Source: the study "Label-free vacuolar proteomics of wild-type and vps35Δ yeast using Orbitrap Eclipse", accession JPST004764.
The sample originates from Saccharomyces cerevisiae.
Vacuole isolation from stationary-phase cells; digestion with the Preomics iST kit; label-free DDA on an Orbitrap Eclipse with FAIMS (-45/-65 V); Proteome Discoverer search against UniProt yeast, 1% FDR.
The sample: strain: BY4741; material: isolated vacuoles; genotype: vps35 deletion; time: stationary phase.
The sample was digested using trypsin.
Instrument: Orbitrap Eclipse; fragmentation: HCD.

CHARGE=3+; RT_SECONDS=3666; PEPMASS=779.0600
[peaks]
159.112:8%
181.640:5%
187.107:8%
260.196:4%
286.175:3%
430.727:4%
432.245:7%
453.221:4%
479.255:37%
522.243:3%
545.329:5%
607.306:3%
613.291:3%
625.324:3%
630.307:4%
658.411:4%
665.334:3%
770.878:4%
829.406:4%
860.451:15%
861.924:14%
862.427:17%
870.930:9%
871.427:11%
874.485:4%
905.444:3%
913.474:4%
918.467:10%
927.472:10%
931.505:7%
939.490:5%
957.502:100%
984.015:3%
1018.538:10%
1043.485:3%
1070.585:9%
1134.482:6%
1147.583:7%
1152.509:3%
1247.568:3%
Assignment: SVVTNEFQC[Carbamidomethyl]SLIPPDLTTWK, probability 0.90
Mods: carbamidomethylation on C9
Monoisotopic mass: 2334.1566 Da
Precursor mass error: +0.7 ppm
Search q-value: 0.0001
Protein's organism: Saccharomyces cerevisiae
Order not shown by the fragments: S1-V2, T4-E6, F7-L11, P14-K20
Marked peaks:
957.502 → y(8)
479.255 → y(8)^2
860.451 → y(7)
1070.585 → y(9)
187.107 → b(2)
159.112 → a(2)
1134.482 → b(10)-18
939.490 → y(8)-18
630.307 → b(6)
430.727 → y(7)^2
1247.568 → b(11)-18
286.175 → b(3)